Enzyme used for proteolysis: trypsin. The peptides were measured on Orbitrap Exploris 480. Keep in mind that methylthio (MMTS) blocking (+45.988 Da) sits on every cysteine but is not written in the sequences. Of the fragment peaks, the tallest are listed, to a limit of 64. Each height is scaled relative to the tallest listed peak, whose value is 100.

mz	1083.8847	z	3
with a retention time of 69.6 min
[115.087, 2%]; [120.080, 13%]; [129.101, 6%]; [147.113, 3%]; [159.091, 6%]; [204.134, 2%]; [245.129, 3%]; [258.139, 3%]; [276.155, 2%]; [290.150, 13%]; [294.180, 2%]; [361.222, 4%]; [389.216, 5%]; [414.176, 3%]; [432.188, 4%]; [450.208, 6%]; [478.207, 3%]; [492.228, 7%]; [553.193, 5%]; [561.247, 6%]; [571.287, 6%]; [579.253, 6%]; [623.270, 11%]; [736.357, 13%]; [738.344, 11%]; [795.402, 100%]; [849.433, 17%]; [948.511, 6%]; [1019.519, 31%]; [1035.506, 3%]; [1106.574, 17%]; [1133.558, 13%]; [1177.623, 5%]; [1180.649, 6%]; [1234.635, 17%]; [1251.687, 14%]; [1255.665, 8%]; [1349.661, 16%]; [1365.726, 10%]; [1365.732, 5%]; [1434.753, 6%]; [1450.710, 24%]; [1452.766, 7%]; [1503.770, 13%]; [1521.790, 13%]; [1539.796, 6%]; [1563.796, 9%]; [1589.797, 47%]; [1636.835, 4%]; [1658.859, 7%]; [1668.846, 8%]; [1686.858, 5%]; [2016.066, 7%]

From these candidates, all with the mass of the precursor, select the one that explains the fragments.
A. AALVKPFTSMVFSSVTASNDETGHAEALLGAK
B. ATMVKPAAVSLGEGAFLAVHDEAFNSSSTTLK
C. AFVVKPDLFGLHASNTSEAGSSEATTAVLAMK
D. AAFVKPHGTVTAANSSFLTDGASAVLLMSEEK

Final answer: D, AAFVKPHGTVTAANSSFLTDGASAVLLMSEEK. A count of matched b and y ions gives 2 for A, 4 for B, 2 for C and 23 for D.

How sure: 0.99
Labelled peaks: y1 147.113; y2 276.155; y4 492.228; y5 623.270; y6 736.357; y7 849.433; y8 948.511; y10 1106.574; y11 1177.623; y12 1234.635; y13 1349.661; y14 1450.710; y15 1563.796; y20++ 1035.506; y31++ 1589.797; b3 290.150; b4 389.216; b12 1180.649; b13 1251.687; b14 1365.726; b15 1452.766; b16 1539.796; b17 1686.858; y1-H2O 129.101; b15-H2O 1434.753; b16-H2O 1521.790; b17-H2O 1668.846; a2 115.087; a4 361.222; a17 1658.859; immonium F 120.080